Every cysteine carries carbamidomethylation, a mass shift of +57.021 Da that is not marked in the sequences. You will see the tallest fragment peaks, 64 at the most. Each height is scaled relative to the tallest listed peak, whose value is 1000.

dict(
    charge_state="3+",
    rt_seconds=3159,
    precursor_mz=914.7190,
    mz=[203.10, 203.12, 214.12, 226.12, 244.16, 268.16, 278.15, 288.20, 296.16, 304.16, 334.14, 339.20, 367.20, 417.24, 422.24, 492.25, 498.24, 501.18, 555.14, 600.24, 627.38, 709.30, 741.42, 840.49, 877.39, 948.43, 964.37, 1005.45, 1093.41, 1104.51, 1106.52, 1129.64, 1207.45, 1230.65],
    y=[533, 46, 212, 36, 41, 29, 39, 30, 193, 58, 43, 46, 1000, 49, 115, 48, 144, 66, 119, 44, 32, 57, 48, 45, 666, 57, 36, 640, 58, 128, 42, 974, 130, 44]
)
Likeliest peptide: NVGSFDN[+0.9840]NDENVGSGMVGAPACGDVMK, low, 45% or NVGSFDNN[+0.9840]DENVGSGMVGAPACGDVMK, low, 40%
Measured neutral mass: 2741.135 Da
Peak annotations, assuming the first:
278.15  y2
492.25  y4
709.30  y6
877.39  y8
948.43  y9
1005.45  y10
1104.51  y11
214.12  b2
964.37  b9
1093.41  b10
1207.45  b11
226.12  int GAP
501.18  int PACGD
600.24  int PACGDV

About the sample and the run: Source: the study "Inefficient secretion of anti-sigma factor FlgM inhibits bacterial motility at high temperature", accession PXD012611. Sample species: Escherichia coli. Recorded for this sample: run type: fraction series; material: cells; pool: peptides of all growth temperatures (37°C and 42°C); extract: high pH reversed-phase peptide fraction. The sample was digested using trypsin. Instrument | Q Exactive.